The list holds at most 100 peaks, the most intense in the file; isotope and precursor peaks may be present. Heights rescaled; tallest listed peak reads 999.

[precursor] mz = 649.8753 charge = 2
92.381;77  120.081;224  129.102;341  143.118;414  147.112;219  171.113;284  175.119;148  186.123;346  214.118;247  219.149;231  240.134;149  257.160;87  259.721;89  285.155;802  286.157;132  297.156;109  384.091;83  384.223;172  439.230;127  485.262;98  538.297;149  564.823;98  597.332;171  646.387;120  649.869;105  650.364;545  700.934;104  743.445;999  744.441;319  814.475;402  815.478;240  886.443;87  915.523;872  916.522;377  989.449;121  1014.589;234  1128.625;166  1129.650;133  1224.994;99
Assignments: y1 at 147.112; y7 at 646.387; y8 at 743.445; y9 at 814.475; y10 at 915.523; y11 at 1014.589; y12 at 1128.625; y12^2 at 564.823; b2 at 171.113; b3 at 285.155; b4 at 384.223; y1-18 at 129.102; b6-18 at 538.297; a2 at 143.118; a3 at 257.160; precursor^2 at 649.869; internal VN-28 at 186.123; internal VN at 214.118; b3 iso1 at 286.157; y8 iso1 at 744.441; y9 iso1 at 815.478; y10 iso1 at 916.522
Sequence: AVNVTAPGGGSLKK - 99%
Mods: none | Formula: C56H99N17O18 | Monoisotopic mass: 1297.7354 Da | Precursor error: +0.5 ppm | Matched intensity: 73% | Bond coverage: 7 of 13 | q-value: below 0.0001 | Observed mass: 1297.736 Da | Order taken from the database: A1-V2, G8-K13

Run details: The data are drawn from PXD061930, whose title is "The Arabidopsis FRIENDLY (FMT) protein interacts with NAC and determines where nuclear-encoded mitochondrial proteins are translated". organism=Arabidopsis thaliana. Sample conditions: material: seedlings; time: 8 days growth, 6 h biotin labelling; medium: liquid medium; extract: streptavidin-purified biotinylated proteins, on-bead trypsin digest. Digested with trypsin. The experiment used Q Exactive Plus as its mass spectrometer.